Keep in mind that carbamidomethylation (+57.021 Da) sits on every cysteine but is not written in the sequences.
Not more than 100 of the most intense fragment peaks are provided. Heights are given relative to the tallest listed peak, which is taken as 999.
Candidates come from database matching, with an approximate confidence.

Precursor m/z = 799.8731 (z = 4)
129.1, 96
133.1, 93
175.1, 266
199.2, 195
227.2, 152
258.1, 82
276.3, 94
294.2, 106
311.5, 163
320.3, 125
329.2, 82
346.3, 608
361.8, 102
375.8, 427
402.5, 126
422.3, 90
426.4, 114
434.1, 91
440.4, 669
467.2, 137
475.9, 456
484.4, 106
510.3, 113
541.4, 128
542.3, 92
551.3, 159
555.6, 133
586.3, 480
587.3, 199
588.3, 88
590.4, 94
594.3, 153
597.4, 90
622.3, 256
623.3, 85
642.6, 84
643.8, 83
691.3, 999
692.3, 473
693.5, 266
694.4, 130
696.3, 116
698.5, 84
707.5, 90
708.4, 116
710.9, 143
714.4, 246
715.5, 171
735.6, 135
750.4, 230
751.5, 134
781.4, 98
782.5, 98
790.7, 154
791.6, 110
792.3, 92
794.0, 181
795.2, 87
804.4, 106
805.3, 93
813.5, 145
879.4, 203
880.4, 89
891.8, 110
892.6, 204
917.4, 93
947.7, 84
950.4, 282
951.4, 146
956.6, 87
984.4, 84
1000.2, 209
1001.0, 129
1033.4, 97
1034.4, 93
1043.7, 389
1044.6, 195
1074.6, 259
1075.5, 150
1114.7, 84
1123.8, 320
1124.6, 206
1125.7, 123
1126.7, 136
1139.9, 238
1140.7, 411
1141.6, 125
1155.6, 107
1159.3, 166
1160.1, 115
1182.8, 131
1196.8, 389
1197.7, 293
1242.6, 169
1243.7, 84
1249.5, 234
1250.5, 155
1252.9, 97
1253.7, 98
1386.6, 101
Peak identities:
a1: 129.1
y1: 175.1
b4²⁺: 276.3
b2: 294.2
y6²⁺: 346.3
b6²⁺: 375.8
b3: 422.3
y4: 434.1
b7²⁺: 440.4
b8²⁺: 475.9
b4: 551.3
y5 or a5: 594.3
b5: 622.3
b5 iso1: 623.3
y6: 691.3
y6 iso1: 692.3
b6 or y14²⁺: 750.4
y7: 804.4
b7: 879.4
b7 iso1: 880.4
y8: 917.4
b8: 950.4
b8 iso1: 951.4
y18²⁺: 956.6
y19²⁺: 1000.2
y20²⁺: 1043.7
b20²⁺: 1074.6
y21²⁺: 1123.8
y22²⁺: 1159.3
b22²⁺: 1196.8
y12: 1249.5
y12 iso1: 1250.5
y13: 1386.6
Putative peptide: RHQEAQEACSSQ[+0.9840]GLILHGSGMLLPCGSDR via the M+1 peak
Match confidence: 0.90
Modified residues: deamidation on Q12
Chemical formula: C129H211N43O46S3
Calculated monoisotopic mass: 3194.4656 Da
Protein match: Amyloid beta precursor like protein 1 (APLP1, P51693)
Residues: 173-201
Neutral mass: 3195.463 Da (M+1 peak)
Order taken from the database: R1-H2, Q12-L16, G18-G20, P24-C25, G26-D28

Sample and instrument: The biological source of the sample is Homo sapiens. Sample details: material: cerebrospinal fluid. Peptides were generated by digestion with trypsin. Fragmentation was carried out by HCD, with Orbitrap Fusion Lumos as the instrument. Fragment tolerance: 0.5 m/z.